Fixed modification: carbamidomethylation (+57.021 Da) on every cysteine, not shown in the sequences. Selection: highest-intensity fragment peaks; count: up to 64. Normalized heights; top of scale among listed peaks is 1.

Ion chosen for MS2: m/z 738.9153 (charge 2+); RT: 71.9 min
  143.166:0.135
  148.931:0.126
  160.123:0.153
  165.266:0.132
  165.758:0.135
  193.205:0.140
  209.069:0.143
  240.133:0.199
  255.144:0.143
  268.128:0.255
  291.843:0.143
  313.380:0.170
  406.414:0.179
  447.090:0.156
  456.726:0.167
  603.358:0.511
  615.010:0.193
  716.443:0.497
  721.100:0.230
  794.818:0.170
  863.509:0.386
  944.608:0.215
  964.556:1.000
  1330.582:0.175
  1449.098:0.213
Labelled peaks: y5 (603.358); y6 +L (716.443); y7 +F (863.509); y8 +T (964.556); b3-H2O (268.128)
First choice: EGVNLTFLPFIAR
Est. probability: 0.90
Intensity explained: 44%
Bond coverage: 4 of 12
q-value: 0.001
Source protein: Dihydrolipoamide acetyltransferase component of pyruvate dehydrogenase complex (sucB, I7GD73)
Measured neutral mass: 1475.816 Da
Order not shown by the fragments: E1-L5, P9-R13

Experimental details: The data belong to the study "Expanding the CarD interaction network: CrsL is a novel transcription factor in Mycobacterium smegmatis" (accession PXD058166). Species of origin: Mycolicibacterium smegmatis. Sample conditions: material: cells; genotype: CarD-FLAG; treatment: anhydrotetracycline induction; dose: 1 ng/mL anhydrotetracycline; time: exponential phase (6 h); medium: Middlebrook 7H9 with 0.2% glycerol and 0.05% Tween 80; extract: anti-FLAG immunoprecipitation eluate. Digestion: trypsin. Which instrument and fragmentation? Orbitrap Fusion Lumos and HCD.